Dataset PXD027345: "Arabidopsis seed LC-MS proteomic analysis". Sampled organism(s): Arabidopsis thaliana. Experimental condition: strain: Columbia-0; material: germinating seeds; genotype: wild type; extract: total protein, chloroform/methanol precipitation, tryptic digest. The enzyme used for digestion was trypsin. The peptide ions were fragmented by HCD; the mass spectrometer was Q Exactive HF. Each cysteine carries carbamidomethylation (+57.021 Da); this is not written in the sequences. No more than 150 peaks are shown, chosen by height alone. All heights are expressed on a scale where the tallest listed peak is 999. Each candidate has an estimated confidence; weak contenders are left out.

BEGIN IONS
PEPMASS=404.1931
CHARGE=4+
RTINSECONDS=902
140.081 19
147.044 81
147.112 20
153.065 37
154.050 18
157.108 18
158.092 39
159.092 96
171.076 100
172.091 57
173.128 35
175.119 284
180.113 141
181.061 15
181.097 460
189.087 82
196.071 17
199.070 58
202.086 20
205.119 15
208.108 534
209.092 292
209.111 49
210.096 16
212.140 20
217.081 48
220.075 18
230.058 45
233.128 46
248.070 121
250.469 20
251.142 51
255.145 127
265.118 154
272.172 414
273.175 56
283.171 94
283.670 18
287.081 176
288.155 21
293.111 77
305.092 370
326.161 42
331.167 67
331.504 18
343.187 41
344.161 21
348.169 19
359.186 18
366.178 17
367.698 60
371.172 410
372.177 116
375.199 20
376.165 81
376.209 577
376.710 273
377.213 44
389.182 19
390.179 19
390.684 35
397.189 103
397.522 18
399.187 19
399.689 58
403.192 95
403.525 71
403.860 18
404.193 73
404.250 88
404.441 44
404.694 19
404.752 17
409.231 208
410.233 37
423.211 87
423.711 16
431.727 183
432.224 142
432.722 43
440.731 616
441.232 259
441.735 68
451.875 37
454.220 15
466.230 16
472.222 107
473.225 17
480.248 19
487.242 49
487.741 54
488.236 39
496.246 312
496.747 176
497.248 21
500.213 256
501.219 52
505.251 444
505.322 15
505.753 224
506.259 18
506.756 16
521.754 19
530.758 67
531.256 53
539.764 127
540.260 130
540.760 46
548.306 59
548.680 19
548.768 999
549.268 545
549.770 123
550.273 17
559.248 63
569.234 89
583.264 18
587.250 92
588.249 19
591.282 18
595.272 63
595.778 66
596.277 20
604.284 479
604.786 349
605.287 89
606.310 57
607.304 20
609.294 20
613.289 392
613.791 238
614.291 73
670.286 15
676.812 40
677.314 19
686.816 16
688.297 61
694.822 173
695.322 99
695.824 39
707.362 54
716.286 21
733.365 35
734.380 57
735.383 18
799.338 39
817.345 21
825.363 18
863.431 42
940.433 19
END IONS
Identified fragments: y1 +R = 175.119, y2 +P = 272.172, y3 +H = 409.231, y3(2+) = 205.119, y4(2+) +R = 283.171, y5(2+) +W = 376.209, y5(3+) = 251.142, y6(2+) +E = 440.731, y7(2+) +E = 505.251, y8(2+) +S = 548.768, y8(3+) = 366.178, y9(2+) +E = 613.289, y10(2+) +Y = 694.822, y11(4+) +P = 372.177, b3 +QPY = 389.182, y1-H2O = 157.108, y1-NH3 = 158.092, y2-NH3 = 255.145, y4-NH3 = 548.306, y5-NH3 = 734.380, y5-NH3(2+) = 367.698, y6-NH3 = 863.431, y6-H2O(2+) = 431.727, y7-H2O(2+) = 496.246, y8-H2O(2+) = 539.764, y8-NH3(2+) = 540.260, y9-H2O(2+) = 604.284, b2-H2O = 208.108, b2-NH3 = 209.092, b3-H2O = 371.172, b4-H2O = 500.213, b5-H2O = 587.250, b6-H2O = 716.286, prec-H2O(4+) = 399.689, prec(4+) = 404.193, ES-CO internal = 189.087, ES-H2O internal = 199.070, ES internal = 217.081, YE-CO internal = 265.118, YE internal = 293.111, WR internal = 343.187, WRH internal = 480.248, W immonium = 159.092, b2-H2O isotope = 209.111, b2-NH3 isotope = 210.096, y2 isotope = 273.175, y4(2+) isotope = 283.670, y5(2+) isotope = 376.710, y5(2+) 2nd isotope = 377.213, prec(4+) isotope = 404.441, prec(4+) 2nd isotope = 404.694, y3 isotope = 410.233, y6-H2O(2+) isotope = 432.224, y6-H2O(2+) 2nd isotope = 432.722, y6(2+) isotope = 441.232, y6(2+) 2nd isotope = 441.735, y7-H2O(2+) isotope = 496.747, y7-H2O(2+) 2nd isotope = 497.248, b4-H2O isotope = 501.219, y7(2+) isotope = 505.753, y7(2+) 2nd isotope = 506.259, y7(2+) 3rd isotope = 506.756, y8-NH3(2+) isotope = 540.760, y8(2+) isotope = 549.268, y8(2+) 2nd isotope = 549.770, y8(2+) 3rd isotope = 550.273, b5-H2O isotope = 588.249, y9-H2O(2+) isotope = 604.786, y9-H2O(2+) 2nd isotope = 605.287, y9(2+) isotope = 613.791, y9(2+) 2nd isotope = 614.291, y10(2+) isotope = 695.322, y10(2+) 2nd isotope = 695.824, y5-NH3 isotope = 735.383
Candidates:
1. QPYESEEWRHPR: 0.99
PTMs: none
Chemical formula: C71H100N22O22
Bond coverage: 11 of 11
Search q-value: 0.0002
Neutral mass: 1612.743 Da
Order taken from the database: none